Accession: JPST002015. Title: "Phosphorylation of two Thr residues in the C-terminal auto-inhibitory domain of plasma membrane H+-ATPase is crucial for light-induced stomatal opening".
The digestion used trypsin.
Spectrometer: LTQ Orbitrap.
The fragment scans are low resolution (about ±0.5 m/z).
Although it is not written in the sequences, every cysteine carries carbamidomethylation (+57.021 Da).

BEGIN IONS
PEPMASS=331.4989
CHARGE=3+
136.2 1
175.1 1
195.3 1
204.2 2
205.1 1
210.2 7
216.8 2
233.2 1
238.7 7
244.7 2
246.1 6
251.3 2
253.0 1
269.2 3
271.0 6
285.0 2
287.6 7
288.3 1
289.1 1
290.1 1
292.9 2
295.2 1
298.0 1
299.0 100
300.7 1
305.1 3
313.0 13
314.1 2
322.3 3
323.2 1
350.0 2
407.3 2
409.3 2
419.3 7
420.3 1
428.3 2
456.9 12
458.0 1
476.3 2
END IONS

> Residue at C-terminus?
Arginine, symbol R.

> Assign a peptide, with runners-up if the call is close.
1) RIHS(+79.97)PFR - 0.98

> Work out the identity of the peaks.
| m/z | ion |
|---|---|
| 204.2 | b3^2 |
| 210.2 | y3^2 |
| 238.7 | b4-H3PO4^2 |
| 299.0 | parent-H3PO4^3 |
| 313.0 | y5-H3PO4^2 |
| 322.3 | y2 |
| 419.3 | y3 |
| 420.3 | y3+i |

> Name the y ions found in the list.
y2 and y3.